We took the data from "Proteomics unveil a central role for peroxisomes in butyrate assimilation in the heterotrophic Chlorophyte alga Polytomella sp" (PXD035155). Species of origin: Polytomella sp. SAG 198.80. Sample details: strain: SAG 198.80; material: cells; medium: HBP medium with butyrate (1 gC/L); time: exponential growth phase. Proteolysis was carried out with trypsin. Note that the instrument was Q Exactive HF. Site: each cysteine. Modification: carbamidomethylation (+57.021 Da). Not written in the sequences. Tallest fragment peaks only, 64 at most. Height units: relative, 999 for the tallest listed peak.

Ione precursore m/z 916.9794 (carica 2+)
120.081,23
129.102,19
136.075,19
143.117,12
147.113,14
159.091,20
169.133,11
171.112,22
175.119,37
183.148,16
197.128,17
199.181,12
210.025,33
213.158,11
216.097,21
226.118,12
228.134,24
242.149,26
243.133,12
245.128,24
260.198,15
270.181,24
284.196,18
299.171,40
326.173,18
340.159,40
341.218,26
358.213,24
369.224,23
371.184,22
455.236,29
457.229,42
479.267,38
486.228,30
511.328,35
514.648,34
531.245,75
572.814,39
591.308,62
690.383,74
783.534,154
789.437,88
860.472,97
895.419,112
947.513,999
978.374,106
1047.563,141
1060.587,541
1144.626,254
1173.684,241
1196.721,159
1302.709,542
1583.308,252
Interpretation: SVTNEELISAVVSEISR
Posterior probability: 99%
Runners-up: nothing close
Molecular formula: C77H133N21O30
Precursor mass error: -4.6 ppm
Share of listed intensity explained: 61%
Cleavages seen: 9 of 16
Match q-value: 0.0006
Protein match: Uncharacterized protein (PPAR00522_LOCUS12770, A0A7S0V3Y5)
Order not shown by the fragments: S1-E5, S13-S16
Annotation: 143.117 (int(AV-CO)) | 171.112 (int(AV)) | 175.119 (y1+) | 216.097 (int(TN)) | 243.133 (int(EL)) | 245.128 (y2-NH3+) | 270.181 (int(AVV)) | 358.213 (y3-NH3+) | 531.245 (b5+) | 591.308 (y5+) | 690.383 (y6+) | 789.437 (y7+) | 860.472 (y8+) | 947.513 (y9+) | 1060.587 (y10+) | 1173.684 (y11+) | 1302.709 (y12+)